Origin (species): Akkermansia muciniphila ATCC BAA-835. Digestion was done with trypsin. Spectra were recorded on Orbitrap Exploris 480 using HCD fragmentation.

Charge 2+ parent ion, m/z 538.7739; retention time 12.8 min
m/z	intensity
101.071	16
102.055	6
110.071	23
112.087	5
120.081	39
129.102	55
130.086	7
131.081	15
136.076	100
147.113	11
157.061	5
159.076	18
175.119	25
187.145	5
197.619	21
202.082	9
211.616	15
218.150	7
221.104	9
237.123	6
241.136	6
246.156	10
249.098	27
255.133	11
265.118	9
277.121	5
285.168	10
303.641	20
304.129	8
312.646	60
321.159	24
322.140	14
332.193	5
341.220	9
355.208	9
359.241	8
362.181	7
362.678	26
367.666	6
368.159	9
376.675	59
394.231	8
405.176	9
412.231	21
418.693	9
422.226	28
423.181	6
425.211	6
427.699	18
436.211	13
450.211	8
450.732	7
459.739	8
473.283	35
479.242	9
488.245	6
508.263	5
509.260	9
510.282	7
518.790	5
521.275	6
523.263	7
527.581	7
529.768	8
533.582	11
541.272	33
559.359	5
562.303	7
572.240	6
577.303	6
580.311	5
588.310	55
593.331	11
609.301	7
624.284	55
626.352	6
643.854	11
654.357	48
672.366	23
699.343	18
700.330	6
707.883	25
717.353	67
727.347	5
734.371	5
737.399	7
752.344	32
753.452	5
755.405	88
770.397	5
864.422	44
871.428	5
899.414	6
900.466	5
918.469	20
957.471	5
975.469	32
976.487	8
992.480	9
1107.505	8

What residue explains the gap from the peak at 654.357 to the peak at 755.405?
The difference is 101.048, which corresponds to threonine (T), residue mass 101.048.

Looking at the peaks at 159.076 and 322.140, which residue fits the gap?
A difference of 163.064 is observed; it matches tyrosine (Y), residue mass 163.063.

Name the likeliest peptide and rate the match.
TGYTLEGHAK, 0.99

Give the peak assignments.
147.113 y1+; 218.150 y2+; 355.208 y3+; 412.231 y4+; 541.272 y5+; 654.357 y6+; 755.405 y7+; 918.469 y8+; 459.739 y8++; 488.245 y9++; 159.076 b2+; 322.140 b3+; 129.102 y1-H2O+; 130.086 y1-NH3+; 523.263 y5-H2O+; 737.399 y7-H2O+; 900.466 y8-H2O+; 450.732 y8-H2O++; 957.471 y9-H2O+; 479.242 y9-H2O++; 304.129 b3-H2O+; 405.176 b4-H2O+; 131.081 a2+; 529.768 precursor-H2O++; 102.055 immonium E; 110.071 immonium H; 136.076 immonium Y

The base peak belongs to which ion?
The peak at m/z 136.076 is assigned to immonium Y, which represents the immonium ion of tyrosine.